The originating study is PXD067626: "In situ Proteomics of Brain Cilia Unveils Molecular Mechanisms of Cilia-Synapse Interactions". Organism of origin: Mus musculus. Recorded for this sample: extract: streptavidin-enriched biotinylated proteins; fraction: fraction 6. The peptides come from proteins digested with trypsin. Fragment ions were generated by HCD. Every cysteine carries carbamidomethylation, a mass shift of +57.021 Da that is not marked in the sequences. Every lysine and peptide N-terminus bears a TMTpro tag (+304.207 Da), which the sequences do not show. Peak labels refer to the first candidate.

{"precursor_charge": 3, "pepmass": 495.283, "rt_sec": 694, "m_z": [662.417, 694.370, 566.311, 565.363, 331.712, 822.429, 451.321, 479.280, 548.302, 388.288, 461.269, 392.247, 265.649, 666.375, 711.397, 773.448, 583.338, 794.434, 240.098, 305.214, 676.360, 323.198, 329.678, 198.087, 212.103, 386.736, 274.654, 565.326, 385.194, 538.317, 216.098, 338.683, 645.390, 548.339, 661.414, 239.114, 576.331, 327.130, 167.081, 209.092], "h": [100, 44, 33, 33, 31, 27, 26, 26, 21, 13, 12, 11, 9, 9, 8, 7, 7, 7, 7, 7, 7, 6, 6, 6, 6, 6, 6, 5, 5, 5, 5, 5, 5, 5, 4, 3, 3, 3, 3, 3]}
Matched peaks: [(451.321, "y1 +K"), (565.363, "y2 +N"), (662.417, "y3 +P"), (331.712, "y3++"), (392.247, "b1 +S"), (479.280, "b2 +S"), (566.311, "b3 +S"), (694.370, "b4 +Q"), (822.429, "b5 +Q"), (548.339, "y2-NH3"), (645.390, "y3-NH3"), (323.198, "y3-NH3++"), (773.448, "y4-NH3"), (461.269, "b2-H2O"), (548.302, "b3-H2O"), (676.360, "b4-H2O"), (538.317, "a3"), (666.375, "a4"), (794.434, "a5"), (198.087, "int SQ-H2O"), (212.103, "int PN"), (216.098, "int SQ"), (305.214, "intact tag")]
Shortlist:
1. SSSQQPNK [firm]
Mods: only the fixed ones | Molecular formula: C50[13C]14H108N14[15N]4O21 | Calculated monoisotopic mass: 1482.8288 Da | Matched intensity: 82% | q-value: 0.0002 | Organism: Mus musculus | Observed mass: 1482.827 Da | Order not fixed by the main ion series: none